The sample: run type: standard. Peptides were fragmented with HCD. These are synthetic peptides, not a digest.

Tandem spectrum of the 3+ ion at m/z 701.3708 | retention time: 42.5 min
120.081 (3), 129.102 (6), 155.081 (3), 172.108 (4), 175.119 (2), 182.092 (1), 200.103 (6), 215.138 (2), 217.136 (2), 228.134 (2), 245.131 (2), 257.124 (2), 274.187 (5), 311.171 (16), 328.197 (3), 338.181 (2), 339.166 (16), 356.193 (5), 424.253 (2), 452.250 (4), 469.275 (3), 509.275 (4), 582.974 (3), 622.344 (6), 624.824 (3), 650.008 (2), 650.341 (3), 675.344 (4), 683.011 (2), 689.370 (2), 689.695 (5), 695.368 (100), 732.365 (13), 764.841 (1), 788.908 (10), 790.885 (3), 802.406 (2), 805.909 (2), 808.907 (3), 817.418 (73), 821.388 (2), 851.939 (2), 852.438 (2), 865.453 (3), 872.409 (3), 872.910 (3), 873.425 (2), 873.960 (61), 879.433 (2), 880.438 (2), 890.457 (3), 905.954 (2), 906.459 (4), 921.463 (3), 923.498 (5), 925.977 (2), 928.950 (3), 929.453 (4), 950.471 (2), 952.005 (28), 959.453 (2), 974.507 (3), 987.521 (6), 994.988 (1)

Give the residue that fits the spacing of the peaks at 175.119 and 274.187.
Gap of 99.068 observed, consistent with residue mass 99.068 for valine (V).

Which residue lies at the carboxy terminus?
R, arginine.

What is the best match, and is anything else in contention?
QAGVLGLNTSWERVSTEVR, confident, 99%

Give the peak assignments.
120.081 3 none
129.102 6 none
155.081 3 none
172.108 4 a2
175.119 2 y1
182.092 1 b2-H2O
200.103 6 b2
215.138 2 none
217.136 2 none
228.134 2 int. LN
245.131 2 none
257.124 2 b3
274.187 5 y2
311.171 16 none
328.197 3 a4
338.181 2 b4-H2O
339.166 16 b4-NH3
356.193 5 b4
424.253 2 none
452.250 4 b5-NH3
469.275 3 b5
509.275 4 b6-NH3
582.974 3 none
622.344 6 none
624.824 3 y10²⁺
650.008 2 none
650.341 3 none
675.344 4 y11²⁺
683.011 2 none
689.370 2 none
689.695 5 none
695.368 100 precursor-H2O³⁺
732.365 13 y12²⁺
764.841 1 none
788.908 10 y13²⁺
790.885 3 none
802.406 2 none
805.909 2 none
808.907 3 y14-NH3²⁺
817.418 73 y14²⁺
821.388 2 none
851.939 2 none
852.438 2 none
865.453 3 y15-NH3²⁺
872.409 3 none
872.910 3 none
873.425 2 none
873.960 61 y15²⁺
879.433 2 none
880.438 2 none
890.457 3 none
905.954 2 b17-H2O²⁺
906.459 4 b17-H2O²⁺ M+1
921.463 3 none
923.498 5 y16²⁺
925.977 2 none
928.950 3 none
929.453 4 none
950.471 2 none
952.005 28 y17²⁺
959.453 2 none
974.507 3 none
987.521 6 y18²⁺
994.988 1 none